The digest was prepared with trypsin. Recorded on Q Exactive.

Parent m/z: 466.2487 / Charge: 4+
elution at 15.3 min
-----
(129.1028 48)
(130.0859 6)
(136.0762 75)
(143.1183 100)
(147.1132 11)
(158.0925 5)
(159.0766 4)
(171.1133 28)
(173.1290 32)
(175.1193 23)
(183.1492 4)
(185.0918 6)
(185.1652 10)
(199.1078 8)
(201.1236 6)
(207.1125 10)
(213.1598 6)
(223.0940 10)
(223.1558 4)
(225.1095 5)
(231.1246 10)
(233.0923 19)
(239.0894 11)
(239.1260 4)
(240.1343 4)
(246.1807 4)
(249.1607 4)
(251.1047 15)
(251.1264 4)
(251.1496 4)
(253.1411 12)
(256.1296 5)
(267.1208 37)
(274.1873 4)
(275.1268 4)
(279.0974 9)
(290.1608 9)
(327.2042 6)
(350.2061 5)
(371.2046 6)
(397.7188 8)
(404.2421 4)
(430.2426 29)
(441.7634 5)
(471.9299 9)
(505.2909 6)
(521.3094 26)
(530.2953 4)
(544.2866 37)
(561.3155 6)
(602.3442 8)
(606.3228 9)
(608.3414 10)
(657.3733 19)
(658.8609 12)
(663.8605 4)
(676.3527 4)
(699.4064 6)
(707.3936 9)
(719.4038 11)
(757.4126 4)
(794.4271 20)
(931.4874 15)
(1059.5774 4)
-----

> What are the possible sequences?
GLYDPTGVKHHINPTGR
Assignment confidence: confident

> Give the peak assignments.
y1 = 175.1193, y4 = 430.2426, y5 = 544.2866, y6 = 657.3733, y7 = 794.4271, y7 2+ = 397.7188, y9 = 1059.5774, y9 2+ = 530.2953, y11 2+ = 608.3414, y12 2+ = 658.8609, y13 2+ = 707.3936, y13 3+ = 471.9299, b2 = 171.1133, b9 = 931.4874, y1-NH3 = 158.0925, y4-NH3 2+ = 207.1125, a2 = 143.1183, TG internal = 159.0766, PT internal = 199.1078, HI-CO internal = 223.1558, YD-CO internal = 251.1047, HI internal = 251.1496, PTG internal = 256.1296, HH internal = 275.1268, YD internal = 279.0974, immonium Y = 136.0762